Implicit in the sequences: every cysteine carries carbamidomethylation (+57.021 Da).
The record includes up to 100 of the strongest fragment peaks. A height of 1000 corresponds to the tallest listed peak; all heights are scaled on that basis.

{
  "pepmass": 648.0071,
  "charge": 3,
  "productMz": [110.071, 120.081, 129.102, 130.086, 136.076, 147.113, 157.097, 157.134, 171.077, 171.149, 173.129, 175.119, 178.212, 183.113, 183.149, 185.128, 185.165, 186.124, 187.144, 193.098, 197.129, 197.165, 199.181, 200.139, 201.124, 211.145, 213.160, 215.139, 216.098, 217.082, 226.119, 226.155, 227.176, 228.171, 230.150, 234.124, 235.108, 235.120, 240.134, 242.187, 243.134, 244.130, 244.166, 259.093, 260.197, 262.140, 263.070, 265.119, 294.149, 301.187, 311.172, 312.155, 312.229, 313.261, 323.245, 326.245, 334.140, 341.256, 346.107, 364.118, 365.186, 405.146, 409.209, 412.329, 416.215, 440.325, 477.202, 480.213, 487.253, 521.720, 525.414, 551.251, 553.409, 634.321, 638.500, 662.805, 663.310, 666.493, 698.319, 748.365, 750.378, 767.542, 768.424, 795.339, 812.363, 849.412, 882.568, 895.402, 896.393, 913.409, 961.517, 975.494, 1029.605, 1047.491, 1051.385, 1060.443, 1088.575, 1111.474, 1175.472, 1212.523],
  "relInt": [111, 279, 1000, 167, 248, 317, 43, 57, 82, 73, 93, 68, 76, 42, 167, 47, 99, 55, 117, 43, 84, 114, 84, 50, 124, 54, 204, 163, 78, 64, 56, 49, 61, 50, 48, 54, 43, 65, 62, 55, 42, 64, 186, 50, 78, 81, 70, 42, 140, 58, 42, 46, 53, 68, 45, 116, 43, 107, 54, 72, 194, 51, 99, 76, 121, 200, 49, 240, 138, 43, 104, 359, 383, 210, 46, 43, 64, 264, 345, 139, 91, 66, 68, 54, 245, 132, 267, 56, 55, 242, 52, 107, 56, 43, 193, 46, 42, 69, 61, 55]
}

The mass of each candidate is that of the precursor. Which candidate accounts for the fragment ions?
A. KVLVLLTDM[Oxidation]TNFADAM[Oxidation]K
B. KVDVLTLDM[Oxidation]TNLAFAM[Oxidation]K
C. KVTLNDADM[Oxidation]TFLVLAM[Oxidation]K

A (KVLVLLTDM[Oxidation]TNFADAM[Oxidation]K). A count of matched b and y ions gives 18 for A, 4 for B and 4 for C.

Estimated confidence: 0.99
Identified fragments:
129.102 y1-H2O
553.409 b5
551.251 y5
698.319 y6
147.113 y1
120.081 imm(F)
882.568 b8
666.493 b6
812.363 y7
913.409 y8
480.213 y4
634.321 y6-CH4SO
440.325 b4
365.186 y3
130.086 y1-NH3
294.149 y2
748.365 y7-CH4SO
487.253 y5-CH4SO
849.412 y15-NH3++
416.215 y4-CH4SO
326.245 internal-LVL
341.256 b3
525.414 a5
412.329 a4
364.118 internal-TDM[Oxidation]
1111.474 y10-CH4SO
313.261 a3
767.542 b7
1175.472 y10
301.187 y3-CH4SO
895.402 y8-H2O
1029.605 b9
896.393 y8-H2O isotope
1212.523 y11-CH4SO
795.339 y7-NH3
346.107 internal-TDM[Oxidation]-H2O
211.145 b2-NH3
312.229 internal-VLV
405.146 internal-ADAM[Oxidation]
228.171 b2
477.202 internal-LTDM[Oxidation]
230.150 y2-CH4SO
638.500 a6
1060.443 y9
323.245 b3-H2O
334.140 internal-FAD
521.720 y9-H2O++